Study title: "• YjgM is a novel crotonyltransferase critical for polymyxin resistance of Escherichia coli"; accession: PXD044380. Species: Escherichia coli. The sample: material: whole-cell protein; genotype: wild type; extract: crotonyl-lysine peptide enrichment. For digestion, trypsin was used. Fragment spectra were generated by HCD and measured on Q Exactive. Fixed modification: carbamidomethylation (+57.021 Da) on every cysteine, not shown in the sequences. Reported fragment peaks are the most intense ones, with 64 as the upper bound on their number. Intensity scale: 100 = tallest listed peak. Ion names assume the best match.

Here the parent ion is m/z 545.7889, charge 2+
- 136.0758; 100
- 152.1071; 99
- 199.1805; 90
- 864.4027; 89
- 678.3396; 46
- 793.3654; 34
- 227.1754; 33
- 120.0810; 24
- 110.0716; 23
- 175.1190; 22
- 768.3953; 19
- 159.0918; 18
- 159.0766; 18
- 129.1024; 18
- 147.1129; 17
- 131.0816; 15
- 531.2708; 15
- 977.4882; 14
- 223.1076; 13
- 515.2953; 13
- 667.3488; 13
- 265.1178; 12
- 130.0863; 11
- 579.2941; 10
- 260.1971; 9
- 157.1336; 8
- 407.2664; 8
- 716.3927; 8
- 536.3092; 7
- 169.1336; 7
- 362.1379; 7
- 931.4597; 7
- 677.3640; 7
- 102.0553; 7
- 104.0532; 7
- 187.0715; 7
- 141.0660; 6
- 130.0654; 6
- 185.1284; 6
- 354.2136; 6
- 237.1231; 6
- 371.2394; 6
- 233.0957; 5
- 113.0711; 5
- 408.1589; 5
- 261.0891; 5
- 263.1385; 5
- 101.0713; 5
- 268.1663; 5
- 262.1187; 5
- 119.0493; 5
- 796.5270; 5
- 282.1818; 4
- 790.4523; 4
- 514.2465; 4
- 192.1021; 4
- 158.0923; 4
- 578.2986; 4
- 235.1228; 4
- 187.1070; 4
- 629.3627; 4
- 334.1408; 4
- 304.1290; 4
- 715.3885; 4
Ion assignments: 175.1190 -> y1 +R, 371.2394 -> y2 +K(cr), 531.2708 -> y3 +C, 678.3396 -> y4 +F, 793.3654 -> y5 +D, 864.4027 -> y6 +A, 977.4882 -> y7 +L, 227.1754 -> b2 +LL, 158.0923 -> y1-NH3, 354.2136 -> y2-NH3, 514.2465 -> y3-NH3, 199.1805 -> a2, 334.1408 -> internal ADF, 120.0810 -> immonium F
Ranking:
1) LLADFCK(cr)R, very high
Theoretical neutral mass: 1089.5641 Da
Mass error: -0.8 ppm
Share of listed intensity explained: 40%
Protein: Chromosome partition protein MukB (mukB, Q8XDG0)
Taxon: Escherichia coli
Observed mass: 1089.563 Da
Residues whose order the peaks leave open: none
Another precursor seems to contribute: ASYTMEFLK [z=2] - 147.1129 -> y1, 159.0766 -> b2, 260.1971 -> y2, 407.2664 -> y3, 536.3092 -> y4, 667.3488 -> y5, 768.3953 -> y6, 931.4597 -> y7